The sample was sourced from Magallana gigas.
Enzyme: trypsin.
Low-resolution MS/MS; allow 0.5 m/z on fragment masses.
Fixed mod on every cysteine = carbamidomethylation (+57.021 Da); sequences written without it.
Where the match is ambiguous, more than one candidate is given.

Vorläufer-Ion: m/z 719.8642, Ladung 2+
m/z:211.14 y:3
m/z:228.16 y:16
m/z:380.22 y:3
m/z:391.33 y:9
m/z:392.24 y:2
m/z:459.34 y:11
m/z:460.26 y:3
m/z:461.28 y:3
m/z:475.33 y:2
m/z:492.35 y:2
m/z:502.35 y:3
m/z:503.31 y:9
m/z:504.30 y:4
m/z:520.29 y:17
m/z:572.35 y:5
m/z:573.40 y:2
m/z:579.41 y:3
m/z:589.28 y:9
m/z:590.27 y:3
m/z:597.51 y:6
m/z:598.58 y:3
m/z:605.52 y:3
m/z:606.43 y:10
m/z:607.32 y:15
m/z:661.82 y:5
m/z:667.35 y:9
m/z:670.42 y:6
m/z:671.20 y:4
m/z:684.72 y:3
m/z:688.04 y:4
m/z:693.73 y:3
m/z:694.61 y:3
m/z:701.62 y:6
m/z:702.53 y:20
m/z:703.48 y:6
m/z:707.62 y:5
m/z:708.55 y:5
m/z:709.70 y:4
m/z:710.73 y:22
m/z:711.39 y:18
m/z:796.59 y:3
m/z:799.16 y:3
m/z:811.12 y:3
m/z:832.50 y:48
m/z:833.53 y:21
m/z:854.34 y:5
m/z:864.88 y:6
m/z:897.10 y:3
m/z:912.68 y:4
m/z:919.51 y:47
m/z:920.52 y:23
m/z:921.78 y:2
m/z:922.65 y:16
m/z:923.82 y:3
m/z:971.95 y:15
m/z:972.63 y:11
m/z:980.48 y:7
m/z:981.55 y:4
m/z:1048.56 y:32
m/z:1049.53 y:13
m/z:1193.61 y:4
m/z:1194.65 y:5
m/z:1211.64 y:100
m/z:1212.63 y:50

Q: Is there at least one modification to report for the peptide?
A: None.

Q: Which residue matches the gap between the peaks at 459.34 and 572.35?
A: A residue mass of 113.08, that of leucine or isoleucine (L/I), matches the observed gap of 113.01.

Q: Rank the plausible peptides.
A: VQYESPYISAGPK - secure, 99%

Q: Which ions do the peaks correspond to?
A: b2-NH3 at 211.14 | b2 at 228.16 | b3 at 391.33 | b3 13C at 392.24 | y5 at 459.34 | a4 at 492.35 | b4-H2O at 502.35 | b4-NH3 at 503.31 | b4-NH3 13C at 504.30 | b4 at 520.29 | y6 at 572.35 | a5 at 579.41 | b5-H2O at 589.28 | y11^2 at 606.43 | b5 at 607.32 | y12^2 at 670.42 | p-H2O^2 at 710.73 | y8 at 832.50 | y8 13C at 833.53 | y9 at 919.51 | y9 13C at 920.52 | b8 at 980.48 | b8 13C at 981.55 | y10 at 1048.56 | y11-H2O at 1193.61 | y11-NH3 at 1194.65 | y11 at 1211.64 | y11 13C at 1212.63